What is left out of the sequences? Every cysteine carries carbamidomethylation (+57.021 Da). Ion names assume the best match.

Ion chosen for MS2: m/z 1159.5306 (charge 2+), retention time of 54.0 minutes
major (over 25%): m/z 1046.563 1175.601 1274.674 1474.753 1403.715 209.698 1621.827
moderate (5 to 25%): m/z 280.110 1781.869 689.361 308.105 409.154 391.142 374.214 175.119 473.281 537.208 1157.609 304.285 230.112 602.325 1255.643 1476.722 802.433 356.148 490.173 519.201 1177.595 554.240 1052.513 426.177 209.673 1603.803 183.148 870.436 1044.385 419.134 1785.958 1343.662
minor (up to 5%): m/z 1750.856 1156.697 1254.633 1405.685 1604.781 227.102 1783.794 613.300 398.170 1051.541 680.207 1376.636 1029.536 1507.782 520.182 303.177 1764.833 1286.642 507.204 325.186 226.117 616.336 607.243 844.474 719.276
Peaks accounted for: 175.119 [y1], 303.177 [y2], 374.214 [y3], 473.281 [y4], 602.325 [y5], 689.361 [y6], 802.433 [y7], 1046.563 [y9], 1175.601 [y10], 1274.674 [y11], 1403.715 [y12], 1474.753 [y13], 1621.827 [y14], 1781.869 [y15], 308.105 [b2], 409.154 [b3], 537.208 [b4], 1044.385 [b8], 1029.536 [y9-NH3], 1157.609 [y10-H2O], 1603.803 [y14-H2O], 1604.781 [y14-NH3], 1764.833 [y15-NH3], 391.142 [b3-H2O], 519.201 [b4-H2O], 520.182 [b4-NH3], 680.207 [b5-NH3], 280.110 [a2], 227.102 [int(EP)], 230.112 [int(TQ)], 507.204 [int(QCFA)]
Potential peptides:
#1 CFTQCFAEVEPFLSEVAQR (0.99)
Formula: C102H152N26O32S2 | Calculated mass: 2317.0507 Da | Mass error: -1.8 ppm | Share of listed intensity explained: 74% | Cleavages seen: 16 of 18 | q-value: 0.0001 | Source protein: YOU2 family C2C2 zinc finger protein (TGGT1_319730, A0A125YRU4) | Protein's organism: Toxoplasma gondii | Neutral mass: 2317.047 Da | Residues the ladder does not order: C1-F2, P11-F12

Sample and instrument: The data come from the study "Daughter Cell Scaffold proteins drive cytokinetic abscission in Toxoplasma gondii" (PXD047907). Origin (species): Toxoplasma gondii GT1. Experimental condition: material: tachyzoites. Proteins were digested with trypsin. Mass spectrometer: Q Exactive.